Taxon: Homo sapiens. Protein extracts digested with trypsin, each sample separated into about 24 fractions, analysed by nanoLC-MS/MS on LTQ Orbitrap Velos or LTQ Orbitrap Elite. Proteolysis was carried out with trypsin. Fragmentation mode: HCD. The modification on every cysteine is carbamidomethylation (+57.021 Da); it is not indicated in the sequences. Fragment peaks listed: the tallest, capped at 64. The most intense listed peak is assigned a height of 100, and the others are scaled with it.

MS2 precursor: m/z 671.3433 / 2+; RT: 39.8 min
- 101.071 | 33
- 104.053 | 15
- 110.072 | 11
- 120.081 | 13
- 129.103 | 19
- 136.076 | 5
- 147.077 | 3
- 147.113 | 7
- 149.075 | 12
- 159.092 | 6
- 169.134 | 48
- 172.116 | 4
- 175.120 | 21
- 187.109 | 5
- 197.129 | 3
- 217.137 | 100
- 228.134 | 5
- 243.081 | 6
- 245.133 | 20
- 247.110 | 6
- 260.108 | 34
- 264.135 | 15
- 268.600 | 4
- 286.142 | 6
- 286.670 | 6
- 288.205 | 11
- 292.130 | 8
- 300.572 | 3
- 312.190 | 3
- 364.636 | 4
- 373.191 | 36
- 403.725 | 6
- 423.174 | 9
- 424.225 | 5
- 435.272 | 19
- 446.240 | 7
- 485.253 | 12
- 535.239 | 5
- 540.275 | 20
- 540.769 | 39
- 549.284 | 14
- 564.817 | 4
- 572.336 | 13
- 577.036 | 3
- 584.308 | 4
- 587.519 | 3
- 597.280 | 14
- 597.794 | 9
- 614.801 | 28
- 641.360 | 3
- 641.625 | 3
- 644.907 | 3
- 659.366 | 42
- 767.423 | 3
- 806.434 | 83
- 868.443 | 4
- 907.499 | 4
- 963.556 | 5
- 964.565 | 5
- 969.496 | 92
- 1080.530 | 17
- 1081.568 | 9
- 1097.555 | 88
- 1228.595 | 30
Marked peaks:
- 175.120: y1 +R
- 288.205: y2 +I
- 435.272: y3 +F
- 572.336: y4 +H
- 659.366: y5 +S
- 806.434: y6 +F
- 403.725: y6++
- 969.496: y7 +Y
- 485.253: y7++
- 1097.555: y8 +Q
- 549.284: y8++
- 1228.595: y9 +M
- 614.801: y9++
- 245.133: b2 +IM
- 373.191: b3 +Q
- 641.360: y5-H2O
- 1080.530: y8-NH3
- 540.275: y8-H2O++
- 540.769: y8-NH3++
- 217.137: a2
- 260.108: internal MQ
- 264.135: internal QY-CO
- 292.130: internal QY
- 423.174: internal MQY
- 101.071: immonium Q
- 104.053: immonium M
- 110.072: immonium H
- 120.081: immonium F
- 136.076: immonium Y
Putative peptide: IMQYFSHFIR
Match probability: 0.99
PTMs: none | Molecular formula: C64H92N16O14S | Bond coverage: 9 of 9 | Precursor neutral mass: 1340.672 Da